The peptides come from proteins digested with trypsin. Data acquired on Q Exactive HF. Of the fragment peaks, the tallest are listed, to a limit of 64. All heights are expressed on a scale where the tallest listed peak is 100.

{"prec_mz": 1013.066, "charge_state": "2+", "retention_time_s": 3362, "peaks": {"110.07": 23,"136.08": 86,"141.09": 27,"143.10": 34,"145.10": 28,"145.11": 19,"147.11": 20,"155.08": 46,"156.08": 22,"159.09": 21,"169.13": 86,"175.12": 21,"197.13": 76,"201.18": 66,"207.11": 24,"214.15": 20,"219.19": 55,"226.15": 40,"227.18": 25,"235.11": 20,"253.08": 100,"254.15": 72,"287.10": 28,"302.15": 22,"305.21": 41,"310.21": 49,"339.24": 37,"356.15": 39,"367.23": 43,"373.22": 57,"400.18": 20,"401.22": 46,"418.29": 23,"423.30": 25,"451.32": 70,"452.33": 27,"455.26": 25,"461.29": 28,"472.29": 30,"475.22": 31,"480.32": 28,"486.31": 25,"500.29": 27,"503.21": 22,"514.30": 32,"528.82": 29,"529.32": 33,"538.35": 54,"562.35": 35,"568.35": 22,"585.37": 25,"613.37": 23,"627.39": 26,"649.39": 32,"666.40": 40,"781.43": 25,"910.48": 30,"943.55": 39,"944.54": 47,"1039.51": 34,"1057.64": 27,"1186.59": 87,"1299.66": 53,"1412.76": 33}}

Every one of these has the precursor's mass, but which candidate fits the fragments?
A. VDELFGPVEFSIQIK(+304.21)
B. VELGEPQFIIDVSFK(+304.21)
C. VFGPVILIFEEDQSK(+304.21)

VFGPVILIFEEDQSK(+304.21) (C).

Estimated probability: 99%
Annotated peaks: y7 (1186.59) | internal GPV (254.15) | y1 (451.32) | a4 (373.22) | y2 (538.35) | y8 (1299.66) | internal PVI (310.21) | b4 (401.22) | internal GPVI (367.23) | y3 (666.40) | y6 (1039.51) | y9 (1412.76) | y3-NH3 (649.39) | y5 (910.48) | a5 (472.29) | b5 (500.29) | internal PVIL (423.30) | y4 (781.43) | a6 (585.37) | b6 (613.37) | internal FGP (302.15)